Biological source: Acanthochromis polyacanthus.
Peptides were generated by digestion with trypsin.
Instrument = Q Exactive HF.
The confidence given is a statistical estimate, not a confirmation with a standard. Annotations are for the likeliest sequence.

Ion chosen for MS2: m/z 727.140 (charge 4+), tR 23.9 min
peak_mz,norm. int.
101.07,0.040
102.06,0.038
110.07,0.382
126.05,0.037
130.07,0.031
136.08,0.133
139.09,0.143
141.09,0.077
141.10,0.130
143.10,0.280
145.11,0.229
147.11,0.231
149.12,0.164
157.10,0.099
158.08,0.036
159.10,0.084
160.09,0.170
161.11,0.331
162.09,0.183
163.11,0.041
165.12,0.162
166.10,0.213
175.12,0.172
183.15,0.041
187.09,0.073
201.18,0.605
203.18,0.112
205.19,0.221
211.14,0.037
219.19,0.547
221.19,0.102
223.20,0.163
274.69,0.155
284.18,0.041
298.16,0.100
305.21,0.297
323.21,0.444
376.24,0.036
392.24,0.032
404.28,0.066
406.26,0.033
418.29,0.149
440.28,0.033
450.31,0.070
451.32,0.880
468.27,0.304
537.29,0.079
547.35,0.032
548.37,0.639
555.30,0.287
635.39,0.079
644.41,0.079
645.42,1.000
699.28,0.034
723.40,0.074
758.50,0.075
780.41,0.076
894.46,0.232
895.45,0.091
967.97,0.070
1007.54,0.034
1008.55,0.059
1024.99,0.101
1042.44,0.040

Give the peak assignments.
645.42 (y3); 451.32 (y1); 548.37 (y2); 323.21 (y3++); 110.07 (immonium H); 468.27 (b1); 305.21 (whole tag); 555.30 (b2); 894.46 (b6); 274.69 (y2++); 136.08 (immonium Y); 1024.99 (b16++); 537.29 (b2-H2O); 780.41 (b5); 758.50 (y4); 723.40 (b4); 967.97 (b15++); 183.15 (internal LP-CO); 101.07 (immonium Q); 102.06 (immonium E); 211.14 (internal LP); 1007.54 (b7); 440.28 (a1)

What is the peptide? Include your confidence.
[iTRAQ8plex]-YSPAGNITNQGHFENNVLPPK[iTRAQ8plex]
P(correct): 99%

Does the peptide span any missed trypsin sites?
None.

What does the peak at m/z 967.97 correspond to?
That peak, m/z 967.97, is b15++: the first 15 residues (YSPAGNITNQGHFEN), charge 2+.